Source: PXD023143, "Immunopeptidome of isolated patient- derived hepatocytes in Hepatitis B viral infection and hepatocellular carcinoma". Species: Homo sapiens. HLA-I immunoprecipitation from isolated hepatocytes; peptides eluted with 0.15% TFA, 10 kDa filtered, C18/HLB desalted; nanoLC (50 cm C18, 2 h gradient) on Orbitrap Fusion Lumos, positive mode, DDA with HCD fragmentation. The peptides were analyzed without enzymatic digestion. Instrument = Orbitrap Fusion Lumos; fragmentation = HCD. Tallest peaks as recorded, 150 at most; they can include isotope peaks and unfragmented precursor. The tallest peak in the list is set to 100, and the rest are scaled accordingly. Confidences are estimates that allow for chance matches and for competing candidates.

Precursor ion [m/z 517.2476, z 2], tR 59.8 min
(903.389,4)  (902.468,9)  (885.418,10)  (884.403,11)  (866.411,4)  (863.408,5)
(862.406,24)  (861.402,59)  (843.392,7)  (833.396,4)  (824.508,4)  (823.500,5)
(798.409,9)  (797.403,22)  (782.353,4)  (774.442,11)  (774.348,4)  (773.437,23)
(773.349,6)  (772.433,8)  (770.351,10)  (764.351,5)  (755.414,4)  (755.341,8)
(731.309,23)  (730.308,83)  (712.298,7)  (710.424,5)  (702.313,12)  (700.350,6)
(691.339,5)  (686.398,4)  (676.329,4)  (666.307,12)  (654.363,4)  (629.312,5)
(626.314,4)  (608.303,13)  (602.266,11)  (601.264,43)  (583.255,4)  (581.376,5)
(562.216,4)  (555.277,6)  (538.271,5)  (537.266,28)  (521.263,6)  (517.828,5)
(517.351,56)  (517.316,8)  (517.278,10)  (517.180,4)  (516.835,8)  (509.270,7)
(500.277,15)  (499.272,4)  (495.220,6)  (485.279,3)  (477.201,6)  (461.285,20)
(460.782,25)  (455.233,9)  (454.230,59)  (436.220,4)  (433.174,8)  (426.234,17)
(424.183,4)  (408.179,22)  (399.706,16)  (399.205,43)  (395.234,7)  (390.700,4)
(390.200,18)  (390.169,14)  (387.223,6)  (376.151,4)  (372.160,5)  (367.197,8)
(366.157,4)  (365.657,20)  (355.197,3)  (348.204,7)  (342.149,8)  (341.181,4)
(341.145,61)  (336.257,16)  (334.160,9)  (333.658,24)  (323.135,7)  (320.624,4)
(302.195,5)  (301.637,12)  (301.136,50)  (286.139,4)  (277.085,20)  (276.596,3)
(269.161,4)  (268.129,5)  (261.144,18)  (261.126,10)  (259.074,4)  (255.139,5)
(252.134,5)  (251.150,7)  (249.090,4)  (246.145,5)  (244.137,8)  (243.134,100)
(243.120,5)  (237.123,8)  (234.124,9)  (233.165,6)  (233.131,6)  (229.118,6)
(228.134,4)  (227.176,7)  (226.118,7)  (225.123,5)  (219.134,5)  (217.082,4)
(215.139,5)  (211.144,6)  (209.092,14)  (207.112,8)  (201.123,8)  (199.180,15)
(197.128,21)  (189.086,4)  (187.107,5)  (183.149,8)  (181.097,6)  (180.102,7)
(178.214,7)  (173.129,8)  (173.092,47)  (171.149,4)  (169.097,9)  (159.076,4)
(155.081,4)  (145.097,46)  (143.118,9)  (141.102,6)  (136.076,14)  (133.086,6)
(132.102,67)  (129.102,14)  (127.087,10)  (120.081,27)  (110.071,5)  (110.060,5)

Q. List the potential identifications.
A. ATPAGDIM[Oxidation]EL
Assignment confidence: very high, 99%

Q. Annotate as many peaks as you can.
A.
y1	132.102
a2	145.097
b2-H2O	155.081
b2	173.092
int(PAG)	226.118
y2-H2O	243.134
y2-H2O 13C	244.137
b3-H2O	252.134
y2	261.144
int(GDI)	286.139
int(PAGD)	341.145
b4	341.181
int(PAGD) 13C	342.149
int(DIM[Oxidation])	376.151
y3-H2O	390.169
y3	408.179
int(GDIM[Oxidation])	433.174
int(PAGDI)	454.230
int(PAGDI) 13C	455.233
b6-H2O	495.220
y4	521.263
int(PAGDIM[Oxidation])	601.264
int(PAGDIM[Oxidation]) 13C	602.266
b7-H2O	608.303
b7	626.314
y6-CH4SO	629.312
y7-CH4SO	700.350
b8-H2O	755.341
y7	764.351
b8	773.349
b8 13C	774.348
y8-CH4SO	797.403
y8-CH4SO 13C	798.409
y8-H2O	843.392
y8	861.402
y8 13C	862.406
y8 13C2	863.408